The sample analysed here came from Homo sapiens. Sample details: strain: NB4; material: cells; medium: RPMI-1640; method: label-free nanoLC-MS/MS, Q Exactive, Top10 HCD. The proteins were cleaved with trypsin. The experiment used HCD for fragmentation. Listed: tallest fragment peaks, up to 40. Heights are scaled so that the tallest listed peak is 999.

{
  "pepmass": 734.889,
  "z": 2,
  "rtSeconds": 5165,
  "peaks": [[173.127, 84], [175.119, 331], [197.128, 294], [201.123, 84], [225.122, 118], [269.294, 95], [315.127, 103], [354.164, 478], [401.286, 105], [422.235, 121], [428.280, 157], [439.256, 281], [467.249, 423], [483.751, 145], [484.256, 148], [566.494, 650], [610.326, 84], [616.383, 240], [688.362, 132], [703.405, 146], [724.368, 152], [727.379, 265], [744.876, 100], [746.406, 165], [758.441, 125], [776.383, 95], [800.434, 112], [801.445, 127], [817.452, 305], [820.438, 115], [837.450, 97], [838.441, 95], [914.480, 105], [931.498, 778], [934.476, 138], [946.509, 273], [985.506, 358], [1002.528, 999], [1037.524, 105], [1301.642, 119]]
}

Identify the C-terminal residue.
R, that is, arginine.

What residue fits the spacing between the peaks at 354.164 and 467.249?
A gap of 113.085 fits leucine or isoleucine (L/I), residue mass 113.084.

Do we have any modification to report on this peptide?
Yes. Mods: cyclisation to pyroglutamate on the N-terminus.

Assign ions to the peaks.
y9 1002.528; y8 931.498; b3 354.164; b4 467.249; y9-NH3 985.506; y1 175.119; y7 817.452; a2 197.128; a4 439.256; y5 616.383; y6 703.405; b2 225.122; y7-NH3 800.434; y3 401.286; y8-NH3 914.480

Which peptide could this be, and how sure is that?
- [Gln->pyro-Glu]-QLEIANNSSQILR (0.99)